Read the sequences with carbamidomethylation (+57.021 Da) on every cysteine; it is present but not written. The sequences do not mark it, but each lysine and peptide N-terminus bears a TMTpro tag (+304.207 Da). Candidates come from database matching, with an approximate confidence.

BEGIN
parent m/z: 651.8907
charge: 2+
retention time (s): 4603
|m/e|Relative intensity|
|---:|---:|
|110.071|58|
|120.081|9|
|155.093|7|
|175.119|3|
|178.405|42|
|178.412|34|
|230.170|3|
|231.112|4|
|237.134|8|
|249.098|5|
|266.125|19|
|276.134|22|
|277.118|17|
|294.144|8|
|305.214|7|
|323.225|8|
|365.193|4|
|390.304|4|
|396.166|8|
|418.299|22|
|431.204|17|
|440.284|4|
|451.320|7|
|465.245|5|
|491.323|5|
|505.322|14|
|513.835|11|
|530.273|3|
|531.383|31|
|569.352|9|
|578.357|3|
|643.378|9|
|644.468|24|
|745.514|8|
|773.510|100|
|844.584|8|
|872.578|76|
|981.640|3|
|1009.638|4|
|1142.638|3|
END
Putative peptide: LILEVHQF
Chance of being right: 0.99
Other possibilities: none
PTMs: only the fixed ones | Precursor mass error: +0.0 ppm | Protein match: Spectrin beta chain, non-erythrocytic 1 (SPTBN1, Q01082) | Position in protein: 2015-2022 | Neutral mass: 1301.767 Da
Peak identities:
110.071,imm(H)
120.081,imm(F)
237.134,internal VH
266.125,internal HQ
276.134,y2-H2O
277.118,y2-NH3
294.144,y2
305.214,tag ion
365.193,internal VHQ
390.304,a1
418.299,b1
431.204,y3
505.322,b6^2
530.273,y4
531.383,b2
569.352,b7^2
643.378,parent-NH3^2
644.468,b3
745.514,a4
773.510,b4
844.584,a5
872.578,b5
981.640,a6
1009.638,b6

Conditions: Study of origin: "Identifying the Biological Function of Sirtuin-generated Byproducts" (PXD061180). Species: Homo sapiens. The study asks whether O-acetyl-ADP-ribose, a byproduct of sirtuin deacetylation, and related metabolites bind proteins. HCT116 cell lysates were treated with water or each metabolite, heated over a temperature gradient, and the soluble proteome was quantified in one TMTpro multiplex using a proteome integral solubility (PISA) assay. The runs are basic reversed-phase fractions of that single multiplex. Sample details: strain: HCT116; material: cell lysate; extract: soluble fraction after 48-58 °C heat gradient; multiplexed treatments: water control, O-acetyl-ADP-ribose, ADP-ribose, nicotinamide, NAD, AMP (1 mM each). The digesting enzyme was trypsin. The spectra come from Orbitrap Fusion Lumos, and fragmentation was by HCD.